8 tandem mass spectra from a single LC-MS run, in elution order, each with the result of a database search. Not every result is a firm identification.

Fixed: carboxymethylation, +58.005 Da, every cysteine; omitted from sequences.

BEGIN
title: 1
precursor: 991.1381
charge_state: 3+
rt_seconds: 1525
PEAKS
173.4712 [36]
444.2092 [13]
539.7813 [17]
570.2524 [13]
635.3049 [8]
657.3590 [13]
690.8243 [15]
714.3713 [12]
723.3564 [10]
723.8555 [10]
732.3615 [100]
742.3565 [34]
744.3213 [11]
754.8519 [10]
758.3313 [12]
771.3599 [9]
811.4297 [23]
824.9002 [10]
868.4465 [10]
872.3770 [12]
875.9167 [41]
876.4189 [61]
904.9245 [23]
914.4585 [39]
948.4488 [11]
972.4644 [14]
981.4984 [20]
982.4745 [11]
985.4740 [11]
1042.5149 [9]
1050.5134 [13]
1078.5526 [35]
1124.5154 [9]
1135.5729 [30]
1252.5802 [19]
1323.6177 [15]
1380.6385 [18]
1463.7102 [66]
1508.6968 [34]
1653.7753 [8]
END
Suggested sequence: no confident match

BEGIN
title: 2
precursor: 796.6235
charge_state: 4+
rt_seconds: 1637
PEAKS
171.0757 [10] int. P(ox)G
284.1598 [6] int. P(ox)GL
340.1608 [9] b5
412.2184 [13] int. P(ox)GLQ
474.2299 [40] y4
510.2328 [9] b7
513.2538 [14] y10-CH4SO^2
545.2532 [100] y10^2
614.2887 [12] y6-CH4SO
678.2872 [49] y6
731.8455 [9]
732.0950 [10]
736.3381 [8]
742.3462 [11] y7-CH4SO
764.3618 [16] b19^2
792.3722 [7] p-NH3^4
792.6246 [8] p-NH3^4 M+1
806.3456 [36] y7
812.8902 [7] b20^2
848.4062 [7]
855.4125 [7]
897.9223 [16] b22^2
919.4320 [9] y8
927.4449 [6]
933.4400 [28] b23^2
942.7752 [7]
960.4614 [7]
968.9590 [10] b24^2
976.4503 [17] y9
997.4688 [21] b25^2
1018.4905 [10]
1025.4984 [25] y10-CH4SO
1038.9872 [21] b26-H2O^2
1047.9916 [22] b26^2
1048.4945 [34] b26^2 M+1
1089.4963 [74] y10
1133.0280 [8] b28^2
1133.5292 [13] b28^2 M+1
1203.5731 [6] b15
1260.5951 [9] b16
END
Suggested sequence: GGAGPP(ox)GPEGGKGPAGPP(ox)GPP(ox)GAAGTP(ox)GLQGM(ox)P(ox)GER, probability 30% or none of these, probability 70%

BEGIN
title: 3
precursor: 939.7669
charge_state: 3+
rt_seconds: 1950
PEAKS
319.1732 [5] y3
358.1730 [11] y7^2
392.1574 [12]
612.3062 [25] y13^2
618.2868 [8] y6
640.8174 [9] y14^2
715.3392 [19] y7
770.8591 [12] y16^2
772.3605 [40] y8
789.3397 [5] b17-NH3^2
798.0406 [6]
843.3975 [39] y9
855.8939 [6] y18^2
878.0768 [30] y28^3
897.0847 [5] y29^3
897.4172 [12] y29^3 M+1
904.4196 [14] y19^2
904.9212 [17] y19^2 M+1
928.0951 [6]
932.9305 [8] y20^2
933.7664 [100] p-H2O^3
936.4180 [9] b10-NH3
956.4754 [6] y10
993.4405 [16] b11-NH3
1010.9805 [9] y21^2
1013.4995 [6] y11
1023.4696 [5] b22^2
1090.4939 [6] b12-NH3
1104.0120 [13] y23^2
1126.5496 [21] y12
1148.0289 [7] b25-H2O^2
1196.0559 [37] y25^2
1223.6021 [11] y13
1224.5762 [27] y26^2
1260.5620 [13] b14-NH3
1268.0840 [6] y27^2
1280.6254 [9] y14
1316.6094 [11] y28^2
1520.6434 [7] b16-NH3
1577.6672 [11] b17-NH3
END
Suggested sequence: QGPSGPSGERGPP(ox)GP(ox)M(ox)GPP(ox)GLAGPP(ox)GESGR, probability 70% or none of these, probability 30%

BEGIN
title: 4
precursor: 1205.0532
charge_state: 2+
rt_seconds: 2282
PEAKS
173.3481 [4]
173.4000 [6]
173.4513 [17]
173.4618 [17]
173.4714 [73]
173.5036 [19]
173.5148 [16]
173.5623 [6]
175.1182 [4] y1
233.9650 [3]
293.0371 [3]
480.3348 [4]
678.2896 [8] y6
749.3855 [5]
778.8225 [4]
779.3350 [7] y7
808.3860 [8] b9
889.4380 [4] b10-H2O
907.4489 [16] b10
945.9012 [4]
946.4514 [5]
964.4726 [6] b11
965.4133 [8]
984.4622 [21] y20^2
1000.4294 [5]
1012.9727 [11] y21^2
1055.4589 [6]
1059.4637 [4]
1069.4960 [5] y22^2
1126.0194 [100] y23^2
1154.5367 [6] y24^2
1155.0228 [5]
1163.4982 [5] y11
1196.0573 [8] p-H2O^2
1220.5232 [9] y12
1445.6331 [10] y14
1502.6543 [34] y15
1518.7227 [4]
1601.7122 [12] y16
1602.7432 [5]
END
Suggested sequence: TGP(ox)P(ox)GPP(ox)GVVGPQGPTGETGP(ox)M(ox)GER, probability 70% or none of these, probability 30%

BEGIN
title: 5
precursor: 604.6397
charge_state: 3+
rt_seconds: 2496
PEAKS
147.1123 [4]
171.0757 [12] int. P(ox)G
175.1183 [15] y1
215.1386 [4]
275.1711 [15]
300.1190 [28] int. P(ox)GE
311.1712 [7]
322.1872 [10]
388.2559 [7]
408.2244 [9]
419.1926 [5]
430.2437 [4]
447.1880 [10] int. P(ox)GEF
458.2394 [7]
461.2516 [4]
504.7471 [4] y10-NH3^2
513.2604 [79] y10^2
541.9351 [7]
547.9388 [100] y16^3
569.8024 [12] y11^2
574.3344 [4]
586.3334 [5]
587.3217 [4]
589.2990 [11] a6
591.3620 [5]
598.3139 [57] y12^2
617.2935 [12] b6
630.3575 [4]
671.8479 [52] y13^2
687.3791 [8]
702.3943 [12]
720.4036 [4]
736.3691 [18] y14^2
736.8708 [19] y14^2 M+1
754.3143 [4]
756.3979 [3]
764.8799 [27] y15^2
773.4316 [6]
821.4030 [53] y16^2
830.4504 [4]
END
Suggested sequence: GIP(ox)GEFGLP(ox)GP(ox)AGPRGER, probability 20% or GIP(ox)GEFGLP(ox)GPAGP(ox)RGER, probability 20% or none of these, probability 60%

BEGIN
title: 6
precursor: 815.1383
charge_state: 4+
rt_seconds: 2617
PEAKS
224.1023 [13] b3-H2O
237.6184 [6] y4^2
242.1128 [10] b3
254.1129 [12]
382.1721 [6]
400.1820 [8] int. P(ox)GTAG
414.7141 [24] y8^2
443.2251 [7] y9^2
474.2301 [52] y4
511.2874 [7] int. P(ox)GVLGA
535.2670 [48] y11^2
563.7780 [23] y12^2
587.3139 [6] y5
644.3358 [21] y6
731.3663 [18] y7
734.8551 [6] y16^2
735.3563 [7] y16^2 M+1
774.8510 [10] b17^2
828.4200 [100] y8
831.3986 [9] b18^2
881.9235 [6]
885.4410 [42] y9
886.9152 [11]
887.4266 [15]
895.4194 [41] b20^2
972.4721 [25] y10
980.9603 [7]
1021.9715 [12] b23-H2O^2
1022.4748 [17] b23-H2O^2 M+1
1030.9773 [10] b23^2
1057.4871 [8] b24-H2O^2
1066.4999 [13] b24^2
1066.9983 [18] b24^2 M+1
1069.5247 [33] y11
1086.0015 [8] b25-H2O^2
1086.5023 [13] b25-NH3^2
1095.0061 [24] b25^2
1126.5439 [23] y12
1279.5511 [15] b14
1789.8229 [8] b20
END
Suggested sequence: GPSGP(ox)P(ox)GPDGNKGEP(ox)GVLGAP(ox)GTAGPSGPSGLP(ox)GER, probability 20% or GPSGPP(ox)GP(ox)DGNKGEP(ox)GVLGAP(ox)GTAGPSGPSGLP(ox)GER, probability 20% or none of these, probability 60%

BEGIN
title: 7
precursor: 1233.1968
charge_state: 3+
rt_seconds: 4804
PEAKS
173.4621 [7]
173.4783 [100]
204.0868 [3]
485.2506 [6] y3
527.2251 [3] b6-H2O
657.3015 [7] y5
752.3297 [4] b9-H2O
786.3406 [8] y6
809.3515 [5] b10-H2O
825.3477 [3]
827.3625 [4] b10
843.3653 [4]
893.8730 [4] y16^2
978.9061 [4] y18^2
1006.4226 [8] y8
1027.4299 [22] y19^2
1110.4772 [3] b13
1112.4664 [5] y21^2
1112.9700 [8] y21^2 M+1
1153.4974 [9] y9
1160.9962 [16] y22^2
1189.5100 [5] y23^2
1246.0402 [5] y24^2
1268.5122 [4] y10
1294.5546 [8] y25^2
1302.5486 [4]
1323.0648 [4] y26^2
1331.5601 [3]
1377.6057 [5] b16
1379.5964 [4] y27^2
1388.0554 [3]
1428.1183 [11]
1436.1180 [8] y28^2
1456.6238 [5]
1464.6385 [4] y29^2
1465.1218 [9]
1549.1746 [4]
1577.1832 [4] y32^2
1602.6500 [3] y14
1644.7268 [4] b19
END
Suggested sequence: GSQGSQGPAGP(ox)P(ox)GPP(ox)GPP(ox)GPP(ox)GPSGGGYDFGYEGDFYR, probability 55% or GSQGSQGP(ox)AGPP(ox)GPP(ox)GPP(ox)GPP(ox)GPSGGGYDFGYEGDFYR, probability 15% or none of these, probability 30%

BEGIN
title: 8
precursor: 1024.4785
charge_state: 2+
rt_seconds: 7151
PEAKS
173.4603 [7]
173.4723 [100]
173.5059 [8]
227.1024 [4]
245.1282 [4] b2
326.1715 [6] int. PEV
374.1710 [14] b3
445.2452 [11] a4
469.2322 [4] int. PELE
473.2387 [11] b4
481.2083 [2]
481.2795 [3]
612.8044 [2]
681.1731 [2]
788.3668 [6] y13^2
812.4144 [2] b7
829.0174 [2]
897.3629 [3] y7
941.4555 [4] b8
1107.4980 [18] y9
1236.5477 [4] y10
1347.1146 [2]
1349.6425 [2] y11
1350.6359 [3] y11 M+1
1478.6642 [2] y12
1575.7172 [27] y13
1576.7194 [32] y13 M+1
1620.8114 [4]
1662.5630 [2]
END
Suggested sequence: FPEVPELEPLGPM(diox)CPFR, probability 85% or none of these, probability 15%
PTMs: dioxidation on M13 | Molecular formula: C93H138N20O28S2 | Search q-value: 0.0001

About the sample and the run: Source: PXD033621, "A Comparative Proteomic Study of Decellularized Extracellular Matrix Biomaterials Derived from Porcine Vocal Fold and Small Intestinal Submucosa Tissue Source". The sample comes from Sus scrofa. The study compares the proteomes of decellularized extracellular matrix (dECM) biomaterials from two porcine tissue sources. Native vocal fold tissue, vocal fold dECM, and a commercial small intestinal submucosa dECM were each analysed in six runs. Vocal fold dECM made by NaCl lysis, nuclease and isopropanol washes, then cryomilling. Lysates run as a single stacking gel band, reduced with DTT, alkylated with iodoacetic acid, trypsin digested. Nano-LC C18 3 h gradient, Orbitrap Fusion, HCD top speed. Digestion protease: trypsin. The mass spectrometer used for acquisition was Orbitrap Fusion.